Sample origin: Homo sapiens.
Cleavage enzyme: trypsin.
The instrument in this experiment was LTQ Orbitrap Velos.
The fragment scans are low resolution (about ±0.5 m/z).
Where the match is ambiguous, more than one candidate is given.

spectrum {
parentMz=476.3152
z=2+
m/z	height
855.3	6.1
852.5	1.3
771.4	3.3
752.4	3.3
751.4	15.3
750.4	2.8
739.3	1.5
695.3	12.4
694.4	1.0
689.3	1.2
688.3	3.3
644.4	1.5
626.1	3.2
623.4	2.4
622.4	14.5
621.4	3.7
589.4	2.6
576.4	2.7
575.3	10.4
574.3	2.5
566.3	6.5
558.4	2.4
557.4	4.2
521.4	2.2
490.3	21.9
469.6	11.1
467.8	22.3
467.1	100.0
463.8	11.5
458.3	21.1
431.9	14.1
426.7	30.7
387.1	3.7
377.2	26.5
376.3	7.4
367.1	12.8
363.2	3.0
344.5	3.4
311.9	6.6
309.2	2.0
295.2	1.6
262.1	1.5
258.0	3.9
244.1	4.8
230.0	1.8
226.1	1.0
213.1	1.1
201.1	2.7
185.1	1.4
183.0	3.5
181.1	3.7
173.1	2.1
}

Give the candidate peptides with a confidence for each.
VTEK[+4.0251]IPVR[+6.0201]
How sure: 99%

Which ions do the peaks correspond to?
181.1 = y1+, 377.2 = y3+, 490.3 = y4+, 622.4 = y5+, 751.4 = y6+, 376.3 = y6++, 426.7 = y7++, 201.1 = b2+, 575.3 = b5+, 771.4 = b7+, 183.0 = b2-H2O+, 557.4 = b5-H2O+, 173.1 = a2+, 467.1 = precursor-H2O++, 576.4 = b5+ isotope, 623.4 = y5+ isotope, 752.4 = y6+ isotope

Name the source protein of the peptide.
Heterogeneous nuclear ribonucleoprotein U (HNRNPU, Q00839), residues 340 to 347.

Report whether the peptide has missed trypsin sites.
Zero.